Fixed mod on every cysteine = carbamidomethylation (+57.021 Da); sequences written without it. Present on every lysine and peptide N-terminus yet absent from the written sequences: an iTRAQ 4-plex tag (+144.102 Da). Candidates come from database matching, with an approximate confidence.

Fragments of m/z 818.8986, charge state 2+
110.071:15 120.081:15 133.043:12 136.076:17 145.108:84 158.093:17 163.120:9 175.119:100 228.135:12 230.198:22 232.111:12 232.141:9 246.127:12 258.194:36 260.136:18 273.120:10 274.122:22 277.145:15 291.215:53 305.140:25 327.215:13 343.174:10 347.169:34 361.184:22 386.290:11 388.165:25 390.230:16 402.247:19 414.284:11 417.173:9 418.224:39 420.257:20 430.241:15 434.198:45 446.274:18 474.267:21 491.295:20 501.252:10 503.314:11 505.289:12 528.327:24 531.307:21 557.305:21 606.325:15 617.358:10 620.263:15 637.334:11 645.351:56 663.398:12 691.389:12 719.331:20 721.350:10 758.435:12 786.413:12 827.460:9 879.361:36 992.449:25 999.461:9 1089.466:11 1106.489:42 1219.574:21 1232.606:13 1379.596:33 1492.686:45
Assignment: LCLNICVGESGDR (0.99)
PTMs: only the fixed ones | Theoretical neutral mass: 1635.7831 Da | Bond coverage: 10 of 12 | Protein match: Large ribosomal subunit protein uL5 (Rpl11, Q9CXW4) | Protein positions: 20-32 | Species: Mus musculus | Precursor neutral mass: 1635.783 Da | Residues the ladder does not order: G8-E9, G11-D12
Peak annotations: 133.043 is immonium C(cam); 145.108 is whole tag; 158.093 is y1-NH3; 175.119 is y1; 228.135 is LN internal; 230.198 is a1; 246.127 is CL-CO internal; 258.194 is b1; 273.120 is y2-NH3; 274.122 is CL internal; 347.169 is y3; 388.165 is CLN internal; 390.230 is a2; 417.173 is y4-NH3; 418.224 is b2; 434.198 is y4; 501.252 is CLNI internal; 503.314 is a3; 531.307 is b3; 617.358 is a4; 620.263 is y6; 645.351 is b4; 719.331 is y7; 758.435 is b5; 879.361 is y8; 992.449 is y9; 1089.466 is y10-NH3; 1106.489 is y10; 1219.574 is y11; 1379.596 is y12

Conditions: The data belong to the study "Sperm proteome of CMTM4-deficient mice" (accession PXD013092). Sample origin: Mus musculus. Experimental condition: material: sperm; itraq mix: Cmtm4 knockout and wild type. The peptides come from proteins digested with trypsin. Run on Q Exactive.